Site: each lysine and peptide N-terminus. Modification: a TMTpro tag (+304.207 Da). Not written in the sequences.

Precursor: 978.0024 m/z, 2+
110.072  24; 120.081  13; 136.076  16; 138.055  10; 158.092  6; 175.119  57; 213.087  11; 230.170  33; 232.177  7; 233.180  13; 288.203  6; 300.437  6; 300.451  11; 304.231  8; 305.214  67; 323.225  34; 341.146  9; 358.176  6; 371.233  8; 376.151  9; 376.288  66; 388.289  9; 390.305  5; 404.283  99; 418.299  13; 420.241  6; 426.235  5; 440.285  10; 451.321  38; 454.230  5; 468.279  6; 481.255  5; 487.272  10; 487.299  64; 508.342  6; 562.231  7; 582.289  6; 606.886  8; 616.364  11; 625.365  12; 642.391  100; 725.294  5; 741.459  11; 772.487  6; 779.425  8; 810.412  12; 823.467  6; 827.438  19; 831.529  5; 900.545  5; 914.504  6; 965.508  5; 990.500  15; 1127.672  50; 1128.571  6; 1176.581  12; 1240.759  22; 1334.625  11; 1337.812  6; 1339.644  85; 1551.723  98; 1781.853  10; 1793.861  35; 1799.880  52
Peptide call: VPDYWYPQDLQAR 0.99
Mass error: -0.4 ppm
Explained intensity: 52%
Bond coverage: 7 of 12
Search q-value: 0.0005
Residues the ladder does not order: P2-D3, P7-D9, L10-A12
Fragment annotation:
404.283,b1
1551.723,y12
1339.644,y10
305.214,cleaved tag
376.288,a1
487.299,y4
175.119,y1
827.438,y7
136.076,imm. Y
990.500,y8
810.412,y7-NH3
1176.581,y9
616.364,b3
213.087,internal PD
376.151,internal PDY
341.146,internal PQD
779.425,b4
562.231,internal PDYW
1128.571,b6
158.092,y1-NH3
582.289,internal PQDLQ
454.230,internal PQDL
965.508,b5
725.294,internal PDYWY

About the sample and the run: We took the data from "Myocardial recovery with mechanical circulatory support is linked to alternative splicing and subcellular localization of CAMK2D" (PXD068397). Sample: Homo sapiens. Enzyme: trypsin. Spectra were acquired on Q Exactive HF-X. Note that fragments of known charge are reported as if singly charged.